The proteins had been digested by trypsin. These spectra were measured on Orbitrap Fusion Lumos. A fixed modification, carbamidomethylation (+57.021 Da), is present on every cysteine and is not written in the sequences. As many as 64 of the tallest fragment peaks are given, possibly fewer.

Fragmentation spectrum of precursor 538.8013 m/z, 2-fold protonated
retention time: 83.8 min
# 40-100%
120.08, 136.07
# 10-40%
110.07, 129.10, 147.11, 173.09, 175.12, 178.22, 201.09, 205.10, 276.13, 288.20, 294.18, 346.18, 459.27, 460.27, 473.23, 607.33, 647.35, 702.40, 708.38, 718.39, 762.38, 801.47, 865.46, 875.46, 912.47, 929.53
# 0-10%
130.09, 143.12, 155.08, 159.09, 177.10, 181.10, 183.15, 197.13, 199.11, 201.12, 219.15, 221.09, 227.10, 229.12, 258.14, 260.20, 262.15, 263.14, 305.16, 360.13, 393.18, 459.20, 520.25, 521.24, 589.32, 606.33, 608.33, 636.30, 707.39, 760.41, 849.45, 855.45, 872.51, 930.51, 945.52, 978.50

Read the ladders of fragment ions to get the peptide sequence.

The precursor ion (m/z 538.8013, charge 2+) has a neutral mass of 1075.588 Da.

y ions: C-terminus first, starting mass water plus a proton (19.018):
y1 147.11: +128.09 = K
y(n) 460.27: +313.16 = a stretch of undetermined residues
y(n) 589.32: +129.05 = E
y(n) 702.40: +113.08 = L/I
y(n) 801.47: +99.07 = V
y(n) 872.51: +71.04 = A
y(n) 929.53: +57.02 = G
Delta (MH+ - last y): 147.07 = F

b series from the N-terminal end, starting value H+ (1.007):
b2 205.10: +204.09 = possibly F + G (order not shown)
b3 276.13: +71.03 = A

These singly charged ions give only part of the sequence: FGAVLE(313.16 Da)K. L stands for leucine or isoleucine, which have the same mass.

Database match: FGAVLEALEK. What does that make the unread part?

ALE accounts for the 313.16 gap (calc. 313.164).
The whole peptide comes to 1075.591 Da, against 1075.588 measured.

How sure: near certain, 99%
Assignments:
immonium F	120.08
y_1-H2O	129.10
y_1-NH3	130.09
y_1	147.11
a_2	177.10
b_2	205.10
y_2-H2O	258.14
b_3	276.13
y_4	460.27
y_5	589.32
y_6	702.40
y_7	801.47
y_8	872.51
b_9-H2O	912.47
y_9	929.53
Apparently also in the isolation window: DKTQYIFNNMVLK/3 at m/z 538.62, with y_2 260.20, b_4 473.23, b_5 636.30, y_6 718.39, y_7 865.46